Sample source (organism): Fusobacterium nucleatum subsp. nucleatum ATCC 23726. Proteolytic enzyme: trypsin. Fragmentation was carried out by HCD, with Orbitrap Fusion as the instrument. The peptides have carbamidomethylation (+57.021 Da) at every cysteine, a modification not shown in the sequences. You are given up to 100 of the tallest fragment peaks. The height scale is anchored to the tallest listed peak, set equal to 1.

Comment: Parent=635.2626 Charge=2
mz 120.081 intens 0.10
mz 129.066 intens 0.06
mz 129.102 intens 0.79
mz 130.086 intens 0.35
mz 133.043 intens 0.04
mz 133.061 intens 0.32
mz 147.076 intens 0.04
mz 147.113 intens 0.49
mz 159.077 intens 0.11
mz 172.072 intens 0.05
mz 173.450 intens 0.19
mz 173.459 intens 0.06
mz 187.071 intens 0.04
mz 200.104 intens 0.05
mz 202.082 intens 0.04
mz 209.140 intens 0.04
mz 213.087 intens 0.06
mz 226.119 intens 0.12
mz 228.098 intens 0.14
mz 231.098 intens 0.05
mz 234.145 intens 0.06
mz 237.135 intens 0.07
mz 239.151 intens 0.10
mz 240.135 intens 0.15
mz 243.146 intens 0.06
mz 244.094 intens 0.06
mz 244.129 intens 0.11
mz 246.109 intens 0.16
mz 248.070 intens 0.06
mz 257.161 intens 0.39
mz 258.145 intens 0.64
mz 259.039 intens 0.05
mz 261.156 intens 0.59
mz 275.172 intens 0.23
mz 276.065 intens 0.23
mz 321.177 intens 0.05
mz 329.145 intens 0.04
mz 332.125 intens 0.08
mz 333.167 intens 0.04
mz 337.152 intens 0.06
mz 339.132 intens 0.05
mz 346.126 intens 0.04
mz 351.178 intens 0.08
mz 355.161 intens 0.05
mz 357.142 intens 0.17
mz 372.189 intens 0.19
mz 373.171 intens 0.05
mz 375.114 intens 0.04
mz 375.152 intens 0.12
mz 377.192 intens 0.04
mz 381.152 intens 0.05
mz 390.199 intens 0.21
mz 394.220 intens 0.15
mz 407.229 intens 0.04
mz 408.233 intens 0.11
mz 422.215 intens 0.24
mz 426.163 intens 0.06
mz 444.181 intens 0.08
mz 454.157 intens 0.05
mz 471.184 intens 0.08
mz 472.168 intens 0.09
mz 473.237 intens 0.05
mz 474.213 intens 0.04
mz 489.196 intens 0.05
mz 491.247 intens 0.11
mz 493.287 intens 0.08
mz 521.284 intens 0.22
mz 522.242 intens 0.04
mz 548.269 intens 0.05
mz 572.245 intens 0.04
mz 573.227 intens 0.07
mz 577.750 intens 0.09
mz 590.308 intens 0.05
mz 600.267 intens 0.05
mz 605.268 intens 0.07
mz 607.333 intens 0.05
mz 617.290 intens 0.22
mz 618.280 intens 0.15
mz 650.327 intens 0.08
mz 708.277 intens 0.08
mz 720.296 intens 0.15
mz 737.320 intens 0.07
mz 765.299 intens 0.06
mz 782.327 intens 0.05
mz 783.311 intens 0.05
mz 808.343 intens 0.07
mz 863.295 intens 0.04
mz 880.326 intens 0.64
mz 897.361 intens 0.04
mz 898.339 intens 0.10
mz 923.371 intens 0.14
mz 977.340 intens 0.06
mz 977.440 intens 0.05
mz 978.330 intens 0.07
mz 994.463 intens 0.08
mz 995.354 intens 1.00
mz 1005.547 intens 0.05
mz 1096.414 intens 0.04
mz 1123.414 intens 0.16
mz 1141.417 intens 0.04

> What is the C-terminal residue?
The residue is lysine (K).

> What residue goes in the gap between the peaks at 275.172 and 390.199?
Gap 115.027: asparagine (N) with deamidation, residue mass 115.027.

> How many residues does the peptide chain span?
The peptide is 10 residues long.

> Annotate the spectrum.
120.081: immonium F
129.102: y1-H2O
130.086: y1-NH3
133.043: immonium C(cam)
147.113: y1
248.070: a2
257.161: y2-H2O
258.145: y2-NH3
275.172: y2
276.065: b2
346.126: b5-NH3++
372.189: y3-H2O
373.171: y3-NH3
390.199: y3
444.181: internal RGDN(+0.98)
577.750: y9++
708.277: b5
765.299: b6
863.295: b7-NH3
880.326: b7
977.340: b8-H2O
977.440: y8-NH3
978.330: b8-NH3
994.463: y8
995.354: b8
1123.414: b9

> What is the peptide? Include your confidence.
1. DCFERGDN(+0.98)QK, 98%

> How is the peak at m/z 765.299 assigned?
That peak, m/z 765.299, is b6: the first 6 residues (DCFERG), charge 1+.

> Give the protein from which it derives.
Beta-eliminating lyase (tnaA, D5RF17), residues 91 to 100.

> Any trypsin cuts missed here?
1: after R5.